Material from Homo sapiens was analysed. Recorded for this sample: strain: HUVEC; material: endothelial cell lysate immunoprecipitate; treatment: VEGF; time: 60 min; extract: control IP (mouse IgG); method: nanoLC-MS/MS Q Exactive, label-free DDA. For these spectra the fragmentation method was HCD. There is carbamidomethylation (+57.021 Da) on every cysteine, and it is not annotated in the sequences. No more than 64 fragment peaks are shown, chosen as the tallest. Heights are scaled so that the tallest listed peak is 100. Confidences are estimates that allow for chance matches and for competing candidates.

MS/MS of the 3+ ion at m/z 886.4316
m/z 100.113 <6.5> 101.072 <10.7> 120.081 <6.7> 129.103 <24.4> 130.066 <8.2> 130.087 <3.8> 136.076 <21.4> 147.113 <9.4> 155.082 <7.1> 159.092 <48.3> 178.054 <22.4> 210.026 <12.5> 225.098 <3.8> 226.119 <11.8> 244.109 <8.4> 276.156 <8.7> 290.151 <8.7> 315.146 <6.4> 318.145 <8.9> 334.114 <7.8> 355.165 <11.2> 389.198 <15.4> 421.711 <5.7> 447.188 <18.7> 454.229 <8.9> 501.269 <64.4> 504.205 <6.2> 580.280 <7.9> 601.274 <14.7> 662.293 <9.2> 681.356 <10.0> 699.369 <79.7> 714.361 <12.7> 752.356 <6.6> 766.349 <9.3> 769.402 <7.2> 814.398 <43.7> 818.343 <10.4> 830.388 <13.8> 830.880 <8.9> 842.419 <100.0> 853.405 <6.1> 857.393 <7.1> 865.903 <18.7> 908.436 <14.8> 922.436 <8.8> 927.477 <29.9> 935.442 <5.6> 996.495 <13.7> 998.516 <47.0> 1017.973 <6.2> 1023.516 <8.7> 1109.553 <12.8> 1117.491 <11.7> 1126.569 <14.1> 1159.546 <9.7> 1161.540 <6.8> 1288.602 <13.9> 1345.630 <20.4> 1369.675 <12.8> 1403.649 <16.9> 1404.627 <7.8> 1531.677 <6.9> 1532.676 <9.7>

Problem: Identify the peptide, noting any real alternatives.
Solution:
* MTRPDLQPGYEGWQALDPTPQEK: 99%

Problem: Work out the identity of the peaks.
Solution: 842.419 (b7+), 699.369 (y6+), 501.269 (y4+), 159.092 (immonium W), 998.516 (y9+), 814.398 (y7+), 927.477 (y8+), 129.103 (y1-H2O+), 136.076 (immonium Y), 1345.630 (b12+), 447.188 (int(PGYE)), 865.903 (b15++), 389.198 (b3+), 908.436 (y16++), 601.274 (b5+), 1126.569 (y10+), 1288.602 (b11+), 830.388 (b14++), 996.495 (b9+), 1109.553 (y10-NH3+), 1369.675 (y12+), 714.361 (b6+), 226.119 (int(QP)), 101.072 (immonium Q), 681.356 (y6-H2O+), 1532.676 (b13+ isotope), 1159.546 (b10+), 147.113 (y1+), 766.349 (b13++), 318.145 (int(PGY)), 454.229 (int(PDLQ)), 922.436 (b16++), 276.156 (y2+), 244.109 (int(GW)), 130.066 (y2-NH3++), 580.280 (b10++), 155.082 (int(PG)), 857.393 (b15-NH3++), 1531.677 (b13+), 315.146 (int(WQ)), 421.711 (b7++), 130.087 (y1-NH3+)

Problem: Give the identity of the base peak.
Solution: m/z 842.419 is identified as b7+, representing the first 7 residues (MTRPDLQ), charge 1+.

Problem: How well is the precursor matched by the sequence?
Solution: m/z calculated: 886.4270. Resulting error: +5.2 ppm.

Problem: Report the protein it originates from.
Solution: Protein-glutamine gamma-glutamyltransferase 2 (TGM2, P21980), residues 342 to 364.

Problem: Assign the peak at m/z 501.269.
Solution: m/z 501.269, ion y4+, the last 4 residues (PQEK), charge 1+.